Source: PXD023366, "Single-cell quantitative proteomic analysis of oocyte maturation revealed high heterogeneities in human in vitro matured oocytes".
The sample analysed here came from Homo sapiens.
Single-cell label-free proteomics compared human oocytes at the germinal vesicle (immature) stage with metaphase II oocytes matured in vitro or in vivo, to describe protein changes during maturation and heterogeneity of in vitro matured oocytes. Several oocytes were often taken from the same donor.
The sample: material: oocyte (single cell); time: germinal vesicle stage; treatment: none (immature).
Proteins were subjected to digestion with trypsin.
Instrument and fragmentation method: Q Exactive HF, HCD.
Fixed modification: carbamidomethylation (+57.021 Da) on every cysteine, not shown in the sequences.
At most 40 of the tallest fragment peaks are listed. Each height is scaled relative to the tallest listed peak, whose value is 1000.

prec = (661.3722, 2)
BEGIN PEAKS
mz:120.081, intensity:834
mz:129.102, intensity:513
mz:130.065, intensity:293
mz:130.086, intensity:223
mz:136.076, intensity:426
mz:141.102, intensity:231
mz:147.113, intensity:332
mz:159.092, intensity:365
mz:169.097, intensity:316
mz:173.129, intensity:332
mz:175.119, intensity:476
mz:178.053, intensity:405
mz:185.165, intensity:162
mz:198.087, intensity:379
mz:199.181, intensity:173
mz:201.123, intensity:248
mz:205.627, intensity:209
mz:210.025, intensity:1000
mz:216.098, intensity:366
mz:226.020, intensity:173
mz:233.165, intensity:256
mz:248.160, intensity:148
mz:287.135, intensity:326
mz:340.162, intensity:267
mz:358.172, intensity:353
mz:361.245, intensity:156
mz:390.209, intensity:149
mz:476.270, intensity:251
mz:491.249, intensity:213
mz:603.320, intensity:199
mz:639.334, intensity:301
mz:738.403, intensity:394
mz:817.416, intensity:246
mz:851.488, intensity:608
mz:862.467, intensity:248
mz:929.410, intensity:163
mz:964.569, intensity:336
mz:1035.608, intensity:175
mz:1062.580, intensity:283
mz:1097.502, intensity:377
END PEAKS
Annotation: {"129.102": "y(1)-H2O", "130.086": "y(1)-NH3", "136.076": "imm(Y)", "147.113": "y(1)", "198.087": "b(3)-H2O", "216.098": "b(3)", "248.160": "y(2)", "287.135": "b(4)", "340.162": "b(5)-H2O", "358.172": "b(5)", "361.245": "y(3)", "476.270": "y(4)", "491.249": "int. IVYD", "639.334": "y(5)", "738.403": "y(6)", "851.488": "y(7)", "964.569": "y(8)", "1035.608": "y(9)"}
Peptide matches:
1. GSAAAIIVYDITK 99%
Modified residues: none; Theoretical neutral mass: 1320.7289 Da; Matched intensity: 45%; Cleavages seen: 10 of 12; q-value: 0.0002; Protein match: Ras-related protein Rab-22A (RAB22A, Q9UL26); Position in protein: 77-89; Protein's organism: Homo sapiens; Order taken from the database: G1-A3